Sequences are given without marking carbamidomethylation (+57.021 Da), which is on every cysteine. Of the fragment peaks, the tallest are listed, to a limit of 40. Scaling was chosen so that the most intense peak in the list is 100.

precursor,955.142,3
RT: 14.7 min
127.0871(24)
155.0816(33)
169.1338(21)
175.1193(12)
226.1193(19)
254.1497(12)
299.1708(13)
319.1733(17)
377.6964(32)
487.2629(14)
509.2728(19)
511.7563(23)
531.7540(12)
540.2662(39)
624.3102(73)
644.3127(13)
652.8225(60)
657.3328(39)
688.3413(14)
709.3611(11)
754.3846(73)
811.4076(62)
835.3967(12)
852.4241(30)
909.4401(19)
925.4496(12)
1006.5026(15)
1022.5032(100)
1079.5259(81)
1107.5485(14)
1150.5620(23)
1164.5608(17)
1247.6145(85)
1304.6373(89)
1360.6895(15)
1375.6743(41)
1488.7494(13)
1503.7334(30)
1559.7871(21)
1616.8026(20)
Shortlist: no confident match
Observed mass: 2862.404 Da

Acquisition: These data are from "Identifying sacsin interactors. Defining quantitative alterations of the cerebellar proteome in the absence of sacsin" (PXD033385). Species in the dataset: Homo sapiens and Mus musculus. Conditions of this sample: strain: SH-SY5Y; material: SH-SY5Y cells differentiated into neurons; genotype: wild type; treatment: anti-sacsin immunoprecipitation; extract: sacsin immunoprecipitation eluate; method: Q Exactive HF. The digestion used trypsin. Fragmentation method: HCD.